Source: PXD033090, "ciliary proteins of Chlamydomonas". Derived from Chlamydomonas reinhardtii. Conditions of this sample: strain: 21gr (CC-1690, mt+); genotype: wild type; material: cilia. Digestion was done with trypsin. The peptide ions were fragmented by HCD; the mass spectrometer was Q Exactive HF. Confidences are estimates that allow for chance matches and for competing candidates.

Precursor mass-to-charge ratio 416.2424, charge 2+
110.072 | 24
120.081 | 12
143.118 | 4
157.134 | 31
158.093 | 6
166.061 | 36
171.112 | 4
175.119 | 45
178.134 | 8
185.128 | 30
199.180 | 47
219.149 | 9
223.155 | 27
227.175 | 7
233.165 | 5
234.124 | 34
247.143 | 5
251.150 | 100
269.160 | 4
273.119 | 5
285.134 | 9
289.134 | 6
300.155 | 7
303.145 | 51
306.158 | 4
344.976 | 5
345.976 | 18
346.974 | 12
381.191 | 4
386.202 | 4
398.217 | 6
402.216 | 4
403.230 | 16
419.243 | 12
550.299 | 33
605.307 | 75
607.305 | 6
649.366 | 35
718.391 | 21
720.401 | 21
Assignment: LLGELMR (very strong, 99%)
Calculated mass: 830.4684 Da
Mass error: +2.2 ppm
Intensity explained: 29%
Bonds covered: 5 of 6
Source protein: MIR domain-containing protein (CHLRE_16g665450v5, A0A2K3CTW4)
Position in protein: 1328-1334
Precursor neutral mass: 830.470 Da
What each peak is:
| m/z | ion |
|---|---|
| 605.307 | y5 |
| 199.180 | a2 |
| 175.119 | y1 |
| 718.391 | y6 |
| 419.243 | y3 |
| 300.155 | internal LGE |
| 227.175 | b2 |
| 158.093 | y1-NH3 |
| 289.134 | y2-NH3 |
| 306.158 | y2 |
| 402.216 | y3-NH3 |